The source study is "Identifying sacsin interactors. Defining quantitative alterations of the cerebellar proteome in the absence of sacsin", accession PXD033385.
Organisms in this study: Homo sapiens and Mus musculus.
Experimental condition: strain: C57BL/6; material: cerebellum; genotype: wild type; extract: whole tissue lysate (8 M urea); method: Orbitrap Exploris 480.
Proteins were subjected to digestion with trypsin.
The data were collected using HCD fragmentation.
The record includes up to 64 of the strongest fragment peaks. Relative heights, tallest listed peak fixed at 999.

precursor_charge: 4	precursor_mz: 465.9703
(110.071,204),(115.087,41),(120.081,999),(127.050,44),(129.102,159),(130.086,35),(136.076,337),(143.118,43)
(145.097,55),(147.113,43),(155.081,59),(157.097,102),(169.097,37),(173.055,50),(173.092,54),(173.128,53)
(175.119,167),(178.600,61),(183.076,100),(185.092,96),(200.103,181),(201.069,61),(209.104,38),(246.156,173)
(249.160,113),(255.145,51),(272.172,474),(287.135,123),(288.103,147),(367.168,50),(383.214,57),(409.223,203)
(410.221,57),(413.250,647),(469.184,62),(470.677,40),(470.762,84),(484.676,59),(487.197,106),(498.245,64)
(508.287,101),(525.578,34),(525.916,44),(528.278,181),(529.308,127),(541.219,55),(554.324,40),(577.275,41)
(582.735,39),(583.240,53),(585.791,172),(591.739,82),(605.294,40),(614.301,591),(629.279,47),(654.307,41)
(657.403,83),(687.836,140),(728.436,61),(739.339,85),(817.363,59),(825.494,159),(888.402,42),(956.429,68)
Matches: {"AQSPCFGDDDPAKKEPR": 0.99}
PTMs: none
Chemical formula: C78H121N23O28S
Monoisotopic mass: 1859.8472 Da
Error: +2.6 ppm
Explained intensity: 66%
Bond coverage: 14 of 16
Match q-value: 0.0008
Protein match: Secernin-1 (Scrn1, Q9CZC8)
Peaks accounted for: y1 (175.119) | y2 (272.172) | y4 (529.308) | y5 (657.403) | y6 (728.436) | y7 (825.494) | y7^2 (413.250) | y8^2 (470.762) | y9^2 (528.278) | y10^2 (585.791) | y11^2 (614.301) | y12^2 (687.836) | y13^2 (739.339) | y14^3 (525.578) | b2 (200.103) | b3 (287.135) | b5 (487.197) | y2-NH3 (255.145) | y10-NH3^2 (577.275) | y11-H2O^2 (605.294) | b2-NH3 (183.076) | b5-H2O (469.184) | int. SP-CO (157.097) | int. PA (169.097) | int. GD (173.055) | int. SP (185.092) | int. PC (201.069) | int. SPC (288.103) | imm F (120.081) | y14^3+i (525.916)